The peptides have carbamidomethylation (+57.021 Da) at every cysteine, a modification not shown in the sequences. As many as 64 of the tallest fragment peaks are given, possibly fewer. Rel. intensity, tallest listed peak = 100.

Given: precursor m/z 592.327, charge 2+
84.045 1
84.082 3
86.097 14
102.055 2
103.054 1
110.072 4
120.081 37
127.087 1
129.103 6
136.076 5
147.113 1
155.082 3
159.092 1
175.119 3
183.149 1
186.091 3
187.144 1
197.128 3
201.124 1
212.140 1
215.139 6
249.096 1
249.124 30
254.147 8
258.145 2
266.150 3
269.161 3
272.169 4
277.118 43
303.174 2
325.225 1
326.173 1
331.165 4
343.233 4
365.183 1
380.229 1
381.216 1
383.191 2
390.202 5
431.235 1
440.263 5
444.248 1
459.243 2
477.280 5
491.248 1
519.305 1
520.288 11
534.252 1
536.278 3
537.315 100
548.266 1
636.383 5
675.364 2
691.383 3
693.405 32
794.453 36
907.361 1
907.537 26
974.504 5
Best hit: FELTGVPPAPR - 99%
Modified residues: none
Chemical formula: C55H86N14O15
Organism: Verticillium dahliae
Peak assignments:
ion	m/z
imm. E-H2O	84.045
imm. L/I	86.097
imm. E	102.055
imm. F	120.081
y1+	175.119
internal-LT-CO	187.144
internal-VP	197.128
internal-LT	215.139
a2+	249.124
internal-TGV	258.145
internal-PPA	266.150
y5++	269.161
y2+	272.169
b2+	277.118
b3+	390.202
y4+	440.263
b4+	491.248
y5-NH3+	520.288
y5+	537.315
b5+	548.266
y6+	636.383
y7+	693.405
y8+	794.453
y9+	907.537

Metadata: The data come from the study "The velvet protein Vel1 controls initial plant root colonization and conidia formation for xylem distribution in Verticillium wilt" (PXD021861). The sample material stems from Verticillium dahliae JR2. Sample details: strain: JR2; material: mycelium; medium: potato dextrose medium; time: 72 h growth; extract: GFP-Trap affinity pull-down. For digestion, trypsin was used. MS instrument: Q Exactive HF. Processing: isotope clusters collapsed and converted to charge 1; other peaks left as measured.